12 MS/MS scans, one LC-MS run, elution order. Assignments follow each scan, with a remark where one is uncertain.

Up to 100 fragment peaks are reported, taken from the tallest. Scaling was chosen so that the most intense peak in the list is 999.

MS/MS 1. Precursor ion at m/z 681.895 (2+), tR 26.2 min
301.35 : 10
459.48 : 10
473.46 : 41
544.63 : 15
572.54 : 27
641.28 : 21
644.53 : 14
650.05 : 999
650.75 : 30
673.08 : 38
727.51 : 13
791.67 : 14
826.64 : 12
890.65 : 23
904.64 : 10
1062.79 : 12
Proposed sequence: [TMT6plex]-ASAIM[Oxidation]GNPK[TMT6plex] (confidence 0.90)
Modifications: a TMT 6/10/11-plex tag on the N-terminus, oxidation on M5 and a TMT 6/10/11-plex tag on K9
Explained intensity: 12%
Peak labels: b(1)+ = 301.35, b(3)+ = 459.48, y(2)+ = 473.46, b(4)+ = 572.54, prec-H2O++ = 673.08, b(7)+ = 890.65

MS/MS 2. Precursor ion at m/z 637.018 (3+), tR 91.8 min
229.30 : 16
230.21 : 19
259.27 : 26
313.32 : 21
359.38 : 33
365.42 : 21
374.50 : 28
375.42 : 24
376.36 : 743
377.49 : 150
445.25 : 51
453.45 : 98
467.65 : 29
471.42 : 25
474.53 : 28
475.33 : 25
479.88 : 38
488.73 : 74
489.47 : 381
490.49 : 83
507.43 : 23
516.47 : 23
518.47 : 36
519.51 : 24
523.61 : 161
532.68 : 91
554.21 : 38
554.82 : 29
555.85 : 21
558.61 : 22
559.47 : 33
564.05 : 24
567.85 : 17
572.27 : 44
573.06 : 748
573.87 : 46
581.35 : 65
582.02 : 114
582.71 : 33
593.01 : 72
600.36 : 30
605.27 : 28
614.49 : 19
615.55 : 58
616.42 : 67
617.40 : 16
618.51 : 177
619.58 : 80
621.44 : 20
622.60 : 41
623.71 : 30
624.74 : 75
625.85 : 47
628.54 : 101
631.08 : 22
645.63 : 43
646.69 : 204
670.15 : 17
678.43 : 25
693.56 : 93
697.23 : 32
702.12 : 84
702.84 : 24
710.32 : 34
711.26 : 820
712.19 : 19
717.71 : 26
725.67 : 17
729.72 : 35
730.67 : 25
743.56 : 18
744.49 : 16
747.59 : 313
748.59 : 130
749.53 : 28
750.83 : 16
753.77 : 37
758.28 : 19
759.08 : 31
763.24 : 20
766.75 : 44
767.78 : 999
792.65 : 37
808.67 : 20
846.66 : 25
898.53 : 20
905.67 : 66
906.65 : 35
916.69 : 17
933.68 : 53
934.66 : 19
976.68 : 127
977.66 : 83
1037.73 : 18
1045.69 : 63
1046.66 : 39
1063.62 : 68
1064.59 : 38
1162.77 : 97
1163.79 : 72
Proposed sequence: [TMT6plex]-M[Oxidation]VN[Deamidated]SNLASVEELK[TMT6plex] (confidence 0.85) / [TMT6plex]-M[Oxidation]VNSN[Deamidated]LASVEELK[TMT6plex] (confidence 0.10)
Same sequence; the site is what is uncertain.
Modifications: a TMT 6/10/11-plex tag on the N-terminus, oxidation on M1, deamidation on N3 and a TMT 6/10/11-plex tag on K13
Explained intensity: 74%
Organism: Mus musculus
Peak labels, assuming the first: y(1)-NH3+ = 359.38, y(1)+ = 376.36, y(1)+ isotope = 377.49, b(6)++ = 453.45, y(2)+ = 489.47, y(2)+ isotope = 490.49, b(8)-H2O++ = 523.61, b(8)++ = 532.68, y(8)++ = 559.47, b(9)-H2O++ = 573.06, b(9)++ = 582.02, y(3)+ = 618.51, y(3)+ isotope = 619.58, b(10)++ = 646.69, b(4)+ = 678.43, b(11)-H2O++ = 702.12, b(11)++ = 711.26, y(11)++ = 717.71, y(4)+ = 747.59, y(4)+ isotope = 748.59, b(12)++ = 767.78, b(5)+ = 792.65, y(5)+ = 846.66, b(6)+ = 905.67, b(6)+ isotope = 906.65, y(6)+ = 933.68, y(6)+ isotope = 934.66, b(7)+ = 976.68, b(7)+ isotope = 977.66, b(8)-H2O+ = 1045.69, b(8)+ = 1063.62, b(8)+ isotope = 1064.59, b(9)+ = 1162.77, b(9)+ isotope = 1163.79

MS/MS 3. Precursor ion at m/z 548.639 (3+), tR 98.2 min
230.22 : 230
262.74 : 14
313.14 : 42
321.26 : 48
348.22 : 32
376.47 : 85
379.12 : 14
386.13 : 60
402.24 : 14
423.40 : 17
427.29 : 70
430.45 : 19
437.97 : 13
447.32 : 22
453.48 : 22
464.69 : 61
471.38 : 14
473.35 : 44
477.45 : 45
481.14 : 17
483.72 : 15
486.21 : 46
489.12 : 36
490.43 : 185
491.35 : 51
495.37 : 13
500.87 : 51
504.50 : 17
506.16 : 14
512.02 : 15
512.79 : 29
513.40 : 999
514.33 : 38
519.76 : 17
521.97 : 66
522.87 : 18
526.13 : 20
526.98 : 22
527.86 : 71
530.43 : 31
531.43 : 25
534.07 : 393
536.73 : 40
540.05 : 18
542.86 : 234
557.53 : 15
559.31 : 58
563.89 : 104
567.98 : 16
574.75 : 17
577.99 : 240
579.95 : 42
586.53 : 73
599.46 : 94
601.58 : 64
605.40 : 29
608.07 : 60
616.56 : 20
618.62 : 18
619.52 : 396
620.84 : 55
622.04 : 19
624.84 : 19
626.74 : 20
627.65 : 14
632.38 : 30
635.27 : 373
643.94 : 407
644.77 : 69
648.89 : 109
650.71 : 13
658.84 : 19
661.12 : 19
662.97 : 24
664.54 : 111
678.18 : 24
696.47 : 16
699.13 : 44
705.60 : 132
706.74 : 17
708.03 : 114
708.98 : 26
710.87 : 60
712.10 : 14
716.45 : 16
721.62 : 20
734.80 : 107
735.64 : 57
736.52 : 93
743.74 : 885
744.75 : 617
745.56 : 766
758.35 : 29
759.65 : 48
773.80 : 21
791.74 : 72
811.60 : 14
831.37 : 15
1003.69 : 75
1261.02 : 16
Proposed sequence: [TMT6plex]-SITLFPDENK[TMT6plex] with a sodium ion in place of a proton (+21.982 Da); the site is not settled (confidence 0.90)
Organism: Mus musculus
Peak labels: y(1)+ = 376.47, y(5)++ = 427.29, y(2)+ = 490.43, y(2)+ isotope = 491.35, y(6)++ = 500.87, b(7)++ = 513.40, prec-H2O+++ = 542.86, b(8)++ = 577.99, y(3)-H2O+ = 601.58, y(8)++ = 608.07, y(3)+ = 619.52, b(9)++ = 635.27, y(9)++ = 664.54, b(5)+ = 791.74

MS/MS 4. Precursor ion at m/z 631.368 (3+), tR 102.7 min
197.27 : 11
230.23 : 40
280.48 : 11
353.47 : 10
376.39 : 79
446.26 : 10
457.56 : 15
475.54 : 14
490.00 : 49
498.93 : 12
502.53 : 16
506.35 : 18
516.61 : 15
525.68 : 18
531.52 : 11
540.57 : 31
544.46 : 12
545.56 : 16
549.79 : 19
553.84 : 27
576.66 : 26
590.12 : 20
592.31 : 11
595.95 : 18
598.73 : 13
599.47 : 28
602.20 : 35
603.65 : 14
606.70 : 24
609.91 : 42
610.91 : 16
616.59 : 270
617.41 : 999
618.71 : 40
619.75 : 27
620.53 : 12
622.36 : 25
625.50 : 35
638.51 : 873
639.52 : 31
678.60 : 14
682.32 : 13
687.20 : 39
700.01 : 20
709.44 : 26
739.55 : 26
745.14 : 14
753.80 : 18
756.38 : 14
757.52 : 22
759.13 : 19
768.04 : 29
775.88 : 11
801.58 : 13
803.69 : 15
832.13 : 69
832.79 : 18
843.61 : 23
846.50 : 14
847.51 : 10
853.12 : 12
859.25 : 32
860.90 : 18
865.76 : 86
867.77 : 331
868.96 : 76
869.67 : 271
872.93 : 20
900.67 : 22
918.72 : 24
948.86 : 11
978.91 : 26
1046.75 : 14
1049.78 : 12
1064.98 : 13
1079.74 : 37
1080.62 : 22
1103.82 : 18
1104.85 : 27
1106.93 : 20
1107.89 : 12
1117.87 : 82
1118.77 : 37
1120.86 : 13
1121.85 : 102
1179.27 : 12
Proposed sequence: unknown

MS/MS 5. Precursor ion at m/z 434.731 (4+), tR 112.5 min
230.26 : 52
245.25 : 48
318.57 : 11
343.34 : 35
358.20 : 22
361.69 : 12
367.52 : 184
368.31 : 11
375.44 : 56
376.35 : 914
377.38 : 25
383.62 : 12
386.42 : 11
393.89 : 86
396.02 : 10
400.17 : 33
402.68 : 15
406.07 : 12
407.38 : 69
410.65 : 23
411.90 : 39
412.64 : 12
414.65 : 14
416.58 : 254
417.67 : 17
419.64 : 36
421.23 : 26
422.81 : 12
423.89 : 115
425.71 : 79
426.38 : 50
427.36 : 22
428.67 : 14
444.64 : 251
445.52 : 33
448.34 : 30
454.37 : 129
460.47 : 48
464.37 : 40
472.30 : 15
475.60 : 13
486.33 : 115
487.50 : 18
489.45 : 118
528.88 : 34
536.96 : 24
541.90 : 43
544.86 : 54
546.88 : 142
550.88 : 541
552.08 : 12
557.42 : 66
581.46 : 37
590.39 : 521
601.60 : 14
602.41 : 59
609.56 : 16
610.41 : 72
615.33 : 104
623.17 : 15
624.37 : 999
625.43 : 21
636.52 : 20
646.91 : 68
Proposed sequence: [TMT6plex]-LTLSC[Carbamidomethyl]EEFIK[TMT6plex] and a calcium ion in place of two protons (+37.947 Da), position not fixed by the fragments (confidence 0.90)
Organism: Mus musculus
Peak labels: b(1)+ = 343.34, y(1)+ = 376.35, y(1)+ isotope = 377.38, b(5)-H2O++ = 393.89, b(2)-H2O+ = 426.38, b(6)++ = 486.33, y(2)+ = 489.45, y(6)++ = 546.88, b(7)++ = 550.88, b(3)+ = 557.42, y(7)++ = 590.39, b(8)-H2O++ = 615.33, b(8)++ = 624.37, y(8)++ = 646.91

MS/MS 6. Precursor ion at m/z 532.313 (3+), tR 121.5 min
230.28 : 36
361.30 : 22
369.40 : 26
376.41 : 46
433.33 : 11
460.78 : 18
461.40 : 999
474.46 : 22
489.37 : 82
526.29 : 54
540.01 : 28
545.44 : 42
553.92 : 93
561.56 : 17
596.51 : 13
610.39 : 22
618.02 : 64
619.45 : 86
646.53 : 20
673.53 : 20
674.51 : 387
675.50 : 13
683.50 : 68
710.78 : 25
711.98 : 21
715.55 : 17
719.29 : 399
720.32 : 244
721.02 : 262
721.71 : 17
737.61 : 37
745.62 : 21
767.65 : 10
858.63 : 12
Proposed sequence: not identified

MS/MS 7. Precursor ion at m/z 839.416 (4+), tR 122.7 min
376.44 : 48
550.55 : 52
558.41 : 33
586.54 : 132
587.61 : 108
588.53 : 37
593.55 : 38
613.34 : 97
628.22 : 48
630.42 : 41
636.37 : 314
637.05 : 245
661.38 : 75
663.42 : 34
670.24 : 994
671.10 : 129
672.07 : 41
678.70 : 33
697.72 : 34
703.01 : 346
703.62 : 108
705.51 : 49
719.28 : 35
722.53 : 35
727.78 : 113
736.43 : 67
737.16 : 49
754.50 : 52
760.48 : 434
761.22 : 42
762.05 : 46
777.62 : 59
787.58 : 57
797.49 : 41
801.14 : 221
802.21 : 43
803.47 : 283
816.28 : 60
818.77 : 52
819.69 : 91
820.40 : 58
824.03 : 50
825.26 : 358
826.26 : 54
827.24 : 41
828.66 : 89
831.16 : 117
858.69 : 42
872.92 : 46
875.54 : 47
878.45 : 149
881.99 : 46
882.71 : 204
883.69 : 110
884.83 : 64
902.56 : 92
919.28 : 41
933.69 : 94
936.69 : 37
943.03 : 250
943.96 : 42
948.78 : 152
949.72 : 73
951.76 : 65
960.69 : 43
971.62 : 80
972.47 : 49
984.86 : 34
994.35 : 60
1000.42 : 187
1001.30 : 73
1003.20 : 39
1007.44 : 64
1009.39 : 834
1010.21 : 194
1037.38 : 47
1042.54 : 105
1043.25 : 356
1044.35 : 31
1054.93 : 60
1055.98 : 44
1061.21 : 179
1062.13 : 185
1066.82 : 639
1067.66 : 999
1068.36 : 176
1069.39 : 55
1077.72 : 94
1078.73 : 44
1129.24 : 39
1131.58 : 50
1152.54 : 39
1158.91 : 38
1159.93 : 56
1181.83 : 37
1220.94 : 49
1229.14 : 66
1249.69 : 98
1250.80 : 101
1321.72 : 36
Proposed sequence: none found

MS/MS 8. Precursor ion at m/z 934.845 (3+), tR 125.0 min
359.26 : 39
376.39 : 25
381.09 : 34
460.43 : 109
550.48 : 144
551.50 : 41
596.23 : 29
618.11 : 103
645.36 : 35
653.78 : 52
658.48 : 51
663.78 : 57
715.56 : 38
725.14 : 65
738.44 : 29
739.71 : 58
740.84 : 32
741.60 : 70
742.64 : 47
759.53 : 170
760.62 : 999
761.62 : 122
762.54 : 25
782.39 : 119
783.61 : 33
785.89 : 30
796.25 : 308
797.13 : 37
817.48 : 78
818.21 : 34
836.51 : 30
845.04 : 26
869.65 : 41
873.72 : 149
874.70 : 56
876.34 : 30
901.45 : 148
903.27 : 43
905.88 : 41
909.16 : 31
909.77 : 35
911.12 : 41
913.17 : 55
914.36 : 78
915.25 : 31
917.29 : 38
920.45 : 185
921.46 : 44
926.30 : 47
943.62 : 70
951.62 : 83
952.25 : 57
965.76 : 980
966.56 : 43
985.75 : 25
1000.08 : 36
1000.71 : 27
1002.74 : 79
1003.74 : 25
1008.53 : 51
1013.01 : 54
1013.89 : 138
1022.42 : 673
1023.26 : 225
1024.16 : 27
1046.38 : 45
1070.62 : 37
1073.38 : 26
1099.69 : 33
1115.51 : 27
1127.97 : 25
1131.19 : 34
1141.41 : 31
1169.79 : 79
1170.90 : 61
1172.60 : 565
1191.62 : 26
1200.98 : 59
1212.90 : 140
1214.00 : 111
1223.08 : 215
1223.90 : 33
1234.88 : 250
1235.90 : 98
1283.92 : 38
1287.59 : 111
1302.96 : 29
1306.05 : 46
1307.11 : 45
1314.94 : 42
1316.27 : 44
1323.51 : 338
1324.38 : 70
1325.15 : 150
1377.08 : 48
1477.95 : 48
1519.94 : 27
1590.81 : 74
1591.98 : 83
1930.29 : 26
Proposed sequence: [TMT6plex]-ETPTTPSPEGVTAAPLEIPISSK[TMT6plex] with a sodium ion in place of a proton (+21.982 Da) (unlocalised) (confidence 0.90)
Organism: Mus musculus
Peak labels: b(1)+ = 359.26, y(1)+ = 376.39, b(2)+ = 460.43, y(3)+ = 550.48, y(3)+ isotope = 551.50, y(9)++ = 618.11, b(4)+ = 658.48, y(12)++ = 739.71, b(5)+ = 759.53, y(5)+ = 760.62, y(5)+ isotope = 761.62, y(6)+ = 873.72, y(6)+ isotope = 874.70, b(7)+ = 943.62, b(17)++ = 965.76, y(18)-H2O++ or b(18)-NH3++ = 1013.89, b(18)++ = 1022.42, y(19)++ = 1073.38, b(9)+ = 1169.79, y(21)++ = 1172.60, y(22)++ = 1223.08, y(9)+ = 1234.88, y(9)+ isotope = 1235.90, y(12)+ = 1477.95

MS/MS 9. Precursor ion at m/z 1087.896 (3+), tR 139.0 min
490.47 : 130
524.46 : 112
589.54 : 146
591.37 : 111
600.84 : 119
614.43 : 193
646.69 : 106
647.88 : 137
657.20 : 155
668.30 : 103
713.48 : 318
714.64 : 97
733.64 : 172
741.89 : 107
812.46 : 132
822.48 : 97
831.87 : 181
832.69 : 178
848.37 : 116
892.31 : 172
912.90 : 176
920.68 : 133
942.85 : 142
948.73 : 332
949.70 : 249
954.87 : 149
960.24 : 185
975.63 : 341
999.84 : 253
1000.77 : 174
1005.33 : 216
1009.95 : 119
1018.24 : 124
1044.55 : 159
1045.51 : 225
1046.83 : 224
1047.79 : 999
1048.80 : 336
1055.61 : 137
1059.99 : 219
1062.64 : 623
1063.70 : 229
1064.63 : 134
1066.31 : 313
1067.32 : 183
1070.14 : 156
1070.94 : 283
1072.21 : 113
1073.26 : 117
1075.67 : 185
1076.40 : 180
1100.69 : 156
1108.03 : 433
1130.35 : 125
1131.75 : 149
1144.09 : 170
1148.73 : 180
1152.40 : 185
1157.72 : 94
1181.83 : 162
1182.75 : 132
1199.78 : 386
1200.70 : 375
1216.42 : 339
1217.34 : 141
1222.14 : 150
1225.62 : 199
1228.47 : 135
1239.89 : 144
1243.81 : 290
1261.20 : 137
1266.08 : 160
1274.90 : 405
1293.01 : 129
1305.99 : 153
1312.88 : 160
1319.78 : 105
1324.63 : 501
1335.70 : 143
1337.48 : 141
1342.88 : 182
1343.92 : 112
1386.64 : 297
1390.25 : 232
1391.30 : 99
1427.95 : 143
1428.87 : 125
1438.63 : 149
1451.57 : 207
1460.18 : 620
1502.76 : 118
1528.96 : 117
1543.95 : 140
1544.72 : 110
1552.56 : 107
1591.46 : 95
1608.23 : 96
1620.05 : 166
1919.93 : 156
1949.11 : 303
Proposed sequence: [TMT6plex]-IFVGSSQVPVVFEN[Deamidated]TDLHSYVVMNHGR (confidence 0.70) / something else (confidence 0.30)
Peak labels: b(2)+ = 490.47, b(3)+ = 589.54, y(5)+ = 614.43, b(4)+ = 646.69, y(11)++ = 657.20, y(6)+ = 713.48, y(6)+ isotope = 714.64, b(5)+ = 733.64, y(7)+ = 812.46, y(14)++ = 822.48, a(7)+ = 920.68, b(7)+ = 948.73, b(7)+ isotope = 949.70, y(8)+ = 975.63, b(8)+ = 1047.79, b(8)+ isotope = 1048.80, y(9)+ = 1062.64, y(9)+ isotope = 1063.70, b(18)++ = 1100.69, y(19)++ = 1108.03, y(20)++ = 1157.72, y(10)+ = 1199.78, b(10)+ = 1243.81, y(11)+ = 1312.88, b(22)++ = 1324.63, y(24)++ = 1337.48, b(11)+ = 1342.88, b(11)+ isotope = 1343.92, b(23)++ = 1390.25, y(12)+ = 1427.95, y(12)+ isotope = 1428.87, y(26)++ = 1460.18, y(13)+ = 1528.96, y(16)+ = 1919.93

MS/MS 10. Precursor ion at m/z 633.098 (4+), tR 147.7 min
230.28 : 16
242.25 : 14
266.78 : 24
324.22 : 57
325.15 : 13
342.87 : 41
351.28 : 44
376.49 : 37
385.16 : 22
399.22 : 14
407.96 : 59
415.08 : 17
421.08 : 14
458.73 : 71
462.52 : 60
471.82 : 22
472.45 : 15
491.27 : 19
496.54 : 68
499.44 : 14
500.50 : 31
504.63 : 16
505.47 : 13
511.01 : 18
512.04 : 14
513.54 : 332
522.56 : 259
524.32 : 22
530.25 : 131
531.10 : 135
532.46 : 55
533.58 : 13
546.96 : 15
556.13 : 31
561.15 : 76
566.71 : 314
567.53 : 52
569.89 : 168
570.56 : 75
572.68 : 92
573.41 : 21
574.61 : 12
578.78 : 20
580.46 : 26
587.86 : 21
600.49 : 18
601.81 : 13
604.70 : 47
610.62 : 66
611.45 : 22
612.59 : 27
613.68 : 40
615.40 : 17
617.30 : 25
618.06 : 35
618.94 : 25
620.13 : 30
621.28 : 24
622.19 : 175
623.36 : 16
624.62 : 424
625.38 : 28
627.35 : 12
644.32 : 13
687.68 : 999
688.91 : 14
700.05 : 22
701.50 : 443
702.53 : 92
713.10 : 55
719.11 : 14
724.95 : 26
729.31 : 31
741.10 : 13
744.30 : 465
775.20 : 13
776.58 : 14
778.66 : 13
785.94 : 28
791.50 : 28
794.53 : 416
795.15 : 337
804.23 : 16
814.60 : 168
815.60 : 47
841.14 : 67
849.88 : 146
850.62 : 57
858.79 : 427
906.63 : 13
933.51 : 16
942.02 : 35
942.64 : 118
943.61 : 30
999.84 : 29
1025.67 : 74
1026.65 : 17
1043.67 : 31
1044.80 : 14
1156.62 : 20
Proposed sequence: [TMT6plex]-DLNELQTLIEAHFEN[Deamidated]RK[TMT6plex] (confidence 0.99)
Modifications: a TMT 6/10/11-plex tag on the N-terminus, deamidation on N15 and a TMT 6/10/11-plex tag on K17
Explained intensity: 61%
Organism: Mus musculus
Peak labels: y(2)++ = 266.78, y(1)+ = 376.49, b(7)++ = 522.56, y(11)+++ = 530.25, y(6)++ = 531.10, y(2)+ = 532.46, y(2)+ isotope = 533.58, y(7)++ = 566.71, b(8)-H2O++ = 569.89, y(12)+++ or b(3)+ = 572.68, y(8)-H2O++ = 622.19, y(9)++ = 687.68, b(10)++ = 700.05, b(4)+ = 701.50, b(4)+ isotope = 702.53, y(10)++ = 744.30, y(11)++ = 794.53, b(5)+ = 814.60, b(5)+ isotope = 815.60, y(12)-H2O++ = 849.88, y(12)++ = 858.79, b(6)+ = 942.64, b(6)+ isotope = 943.61, b(7)-H2O+ = 1025.67, b(7)-H2O+ isotope = 1026.65

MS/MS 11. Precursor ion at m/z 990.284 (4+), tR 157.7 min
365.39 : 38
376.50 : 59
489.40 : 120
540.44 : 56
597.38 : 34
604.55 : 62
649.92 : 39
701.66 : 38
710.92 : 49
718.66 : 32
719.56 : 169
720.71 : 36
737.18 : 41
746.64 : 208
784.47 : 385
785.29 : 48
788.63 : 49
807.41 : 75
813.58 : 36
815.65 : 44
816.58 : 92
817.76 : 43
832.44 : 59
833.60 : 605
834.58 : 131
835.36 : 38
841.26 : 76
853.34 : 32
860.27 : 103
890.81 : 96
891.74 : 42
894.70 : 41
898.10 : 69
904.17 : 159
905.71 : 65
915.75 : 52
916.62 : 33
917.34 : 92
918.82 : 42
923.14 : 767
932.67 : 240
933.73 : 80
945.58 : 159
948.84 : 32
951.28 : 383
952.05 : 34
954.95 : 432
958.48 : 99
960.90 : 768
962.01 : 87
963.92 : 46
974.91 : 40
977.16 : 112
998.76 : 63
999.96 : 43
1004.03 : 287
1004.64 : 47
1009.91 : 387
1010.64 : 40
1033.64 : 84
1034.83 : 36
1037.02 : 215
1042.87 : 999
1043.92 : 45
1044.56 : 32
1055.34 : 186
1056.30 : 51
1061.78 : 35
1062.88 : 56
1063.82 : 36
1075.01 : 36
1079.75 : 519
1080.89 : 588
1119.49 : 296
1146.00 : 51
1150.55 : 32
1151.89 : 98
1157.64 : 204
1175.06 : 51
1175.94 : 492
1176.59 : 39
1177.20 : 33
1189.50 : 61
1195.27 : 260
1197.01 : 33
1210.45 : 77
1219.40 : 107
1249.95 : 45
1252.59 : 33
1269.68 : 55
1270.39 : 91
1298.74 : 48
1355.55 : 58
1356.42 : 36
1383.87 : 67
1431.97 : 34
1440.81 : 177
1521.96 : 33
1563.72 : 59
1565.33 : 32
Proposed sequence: [TMT6plex]-SFQHLLQTLNRPDSELQLSTGNGLFVNN[Deamidated]DLK[TMT6plex] (confidence 0.85) / [TMT6plex]-SFQHLLQTLNRPDSELQLSTGNGLFVN[Deamidated]NDLK[TMT6plex] (confidence 0.10)
Same sequence; the site is what is uncertain.
Modifications: a TMT 6/10/11-plex tag on the N-terminus, deamidation on N28 and a TMT 6/10/11-plex tag on K31
Explained intensity: 63%
Peak labels, assuming the first: y(1)+ = 376.50, y(2)+ = 489.40, y(7)++ = 540.44, y(3)+ = 604.55, y(4)+ = 719.56, y(4)+ isotope = 720.71, b(17)+++ = 746.64, b(18)+++ or b(11)++ = 784.47, y(5)-H2O+ = 815.65, y(5)-NH3+ = 816.58, y(5)-NH3+ isotope = 817.76, y(5)+ = 833.60, y(5)+ isotope = 834.58, b(13)++ = 890.81, b(22)+++ = 904.17, b(23)+++ = 923.14, y(6)+ = 932.67, y(6)+ isotope = 933.73, b(24)+++ = 960.90, b(15)++ = 998.76, b(25)+++ = 1009.91, b(26)+++ = 1042.87, b(16)++ = 1055.34, y(7)-H2O+ = 1061.78, y(7)+ = 1079.75, b(27)+++ = 1080.89, b(17)++ = 1119.49, b(29)+++ = 1157.64, b(18)++ = 1175.94, b(30)+++ = 1195.27, b(19)++ = 1219.40, y(9)+ = 1249.95, y(12)+ = 1521.96

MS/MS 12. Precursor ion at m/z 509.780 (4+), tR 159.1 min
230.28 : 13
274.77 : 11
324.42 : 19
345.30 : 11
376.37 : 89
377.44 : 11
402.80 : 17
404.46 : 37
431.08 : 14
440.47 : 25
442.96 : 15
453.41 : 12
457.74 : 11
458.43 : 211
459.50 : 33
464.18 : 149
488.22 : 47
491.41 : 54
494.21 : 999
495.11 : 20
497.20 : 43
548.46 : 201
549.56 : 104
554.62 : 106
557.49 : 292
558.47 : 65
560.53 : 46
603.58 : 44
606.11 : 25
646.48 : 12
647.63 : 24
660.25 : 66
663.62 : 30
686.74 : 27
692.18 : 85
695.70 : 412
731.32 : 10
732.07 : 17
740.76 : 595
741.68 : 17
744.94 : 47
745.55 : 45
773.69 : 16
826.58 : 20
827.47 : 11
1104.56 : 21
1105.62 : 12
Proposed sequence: [TMT6plex]-DIVPGDIVEIAVGDK[TMT6plex] + a calcium ion in place of two protons (+37.947 Da) (site open) (confidence 0.90)
Organism: Mus musculus
Peak labels: b(1)+ = 345.30, y(1)+ = 376.37, y(1)+ isotope = 377.44, b(2)-H2O+ = 440.47, b(2)+ = 458.43, b(2)+ isotope = 459.50, y(2)+ = 491.41, y(3)+ = 548.46, b(3)+ = 557.49, b(3)+ isotope = 558.47, b(9)++ = 603.58, y(9)++ = 606.11, y(4)+ = 647.63, b(10)++ = 660.25, y(10)++ = 663.62, y(11)++ = 692.18, b(11)++ = 695.70, y(12)++ = 740.76, b(12)++ = 744.94, b(6)+ = 826.58, b(6)+ isotope = 827.47

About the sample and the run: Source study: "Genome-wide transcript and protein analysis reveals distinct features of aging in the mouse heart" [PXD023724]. Sample from Mus musculus. Experimental condition: strain: Diversity Outbred; material: heart; mixed in run: 10 mice of ages 6, 12 and 18 months, both sexes. Protease: trypsin. Tandem mass spectra were obtained on Orbitrap Fusion by means of CID fragmentation. Low-resolution MS/MS; allow 0.5 m/z on fragment masses.